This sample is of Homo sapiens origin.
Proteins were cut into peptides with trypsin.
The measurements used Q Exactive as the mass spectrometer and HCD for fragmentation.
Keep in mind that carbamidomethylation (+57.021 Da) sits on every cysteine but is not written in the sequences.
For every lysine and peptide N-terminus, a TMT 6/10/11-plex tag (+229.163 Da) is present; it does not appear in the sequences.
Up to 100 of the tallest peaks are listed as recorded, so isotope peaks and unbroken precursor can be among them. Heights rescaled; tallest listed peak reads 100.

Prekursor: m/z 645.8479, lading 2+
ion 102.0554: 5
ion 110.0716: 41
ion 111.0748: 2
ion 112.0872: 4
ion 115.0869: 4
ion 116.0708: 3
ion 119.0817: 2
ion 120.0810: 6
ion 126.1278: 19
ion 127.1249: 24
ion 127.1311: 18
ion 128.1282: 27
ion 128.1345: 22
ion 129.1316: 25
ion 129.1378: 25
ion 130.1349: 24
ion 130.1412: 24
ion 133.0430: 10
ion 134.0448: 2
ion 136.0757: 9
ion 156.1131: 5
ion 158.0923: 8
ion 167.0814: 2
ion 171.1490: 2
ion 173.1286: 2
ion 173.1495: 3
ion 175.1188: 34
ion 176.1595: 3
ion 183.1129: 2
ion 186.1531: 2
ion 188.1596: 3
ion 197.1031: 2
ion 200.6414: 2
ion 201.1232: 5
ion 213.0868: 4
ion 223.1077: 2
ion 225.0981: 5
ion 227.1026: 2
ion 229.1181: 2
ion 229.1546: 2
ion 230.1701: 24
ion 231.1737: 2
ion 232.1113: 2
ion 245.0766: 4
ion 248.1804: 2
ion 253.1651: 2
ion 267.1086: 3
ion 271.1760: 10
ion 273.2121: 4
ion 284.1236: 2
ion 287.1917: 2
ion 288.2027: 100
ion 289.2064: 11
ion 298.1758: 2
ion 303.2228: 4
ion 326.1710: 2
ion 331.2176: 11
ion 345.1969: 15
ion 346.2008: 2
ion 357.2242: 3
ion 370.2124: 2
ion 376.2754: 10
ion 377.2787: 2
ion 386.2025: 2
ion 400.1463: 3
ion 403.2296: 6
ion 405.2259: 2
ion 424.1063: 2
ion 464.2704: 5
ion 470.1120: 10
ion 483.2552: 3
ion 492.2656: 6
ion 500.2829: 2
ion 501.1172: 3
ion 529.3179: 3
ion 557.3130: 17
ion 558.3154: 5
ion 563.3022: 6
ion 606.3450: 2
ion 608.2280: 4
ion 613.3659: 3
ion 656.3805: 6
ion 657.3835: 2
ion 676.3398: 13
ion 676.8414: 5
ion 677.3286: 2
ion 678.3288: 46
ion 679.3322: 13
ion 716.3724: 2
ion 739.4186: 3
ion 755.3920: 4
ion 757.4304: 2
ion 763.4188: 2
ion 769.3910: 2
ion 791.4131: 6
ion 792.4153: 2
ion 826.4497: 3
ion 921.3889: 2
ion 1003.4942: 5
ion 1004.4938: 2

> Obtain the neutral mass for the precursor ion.
From (m/z − 1.00728) × 2 we get 1289.681 Da.

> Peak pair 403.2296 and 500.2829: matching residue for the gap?
gap=97.0533; residue=proline (P); residue mass=97.0528

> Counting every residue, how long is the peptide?
A total of 9 residues.

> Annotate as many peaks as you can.
- 175.1188: y1 +R
- 288.2027: y2 +L
- 403.2296: y3 +N[Deamidated]
- 500.2829: y4 +P
- 613.3659: y5 +I
- 345.1969: b1 +D
- 492.2656: b2 +F
- 563.3022: b3 +A
- 678.3288: b4 +D
- 791.4131: b5 +I
- 1003.4942: b7 +PN[Deamidated]
- 158.0923: y1-NH3
- 271.1760: y2-NH3
- 386.2025: y3-NH3
- 483.2552: y4-NH3
- 464.2704: a2
- 763.4188: a5
- 201.1232: int. DI-CO
- 213.0868: int. PN[Deamidated]
- 229.1181: int. DI
- 326.1710: int. DIP
- 112.0872: immonium R-NH3
- 120.0810: immonium F
- 230.1701: cleaved tag
- 126.1278: tag reporter
- 127.1249: tag reporter
- 127.1311: tag reporter
- 128.1282: tag reporter
- 128.1345: tag reporter
- 129.1316: tag reporter
- 129.1378: tag reporter
- 130.1349: tag reporter
- 130.1412: tag reporter
- 231.1737: cleaved tag isotope
- 289.2064: y2 isotope
- 346.2008: b1 isotope
- 679.3322: b4 isotope
- 792.4153: b5 isotope
- 1004.4938: b7 isotope

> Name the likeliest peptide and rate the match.
1. DFADIPN[Deamidated]LR (very high)

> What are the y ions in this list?
y1, y2, y3, y4 and y5.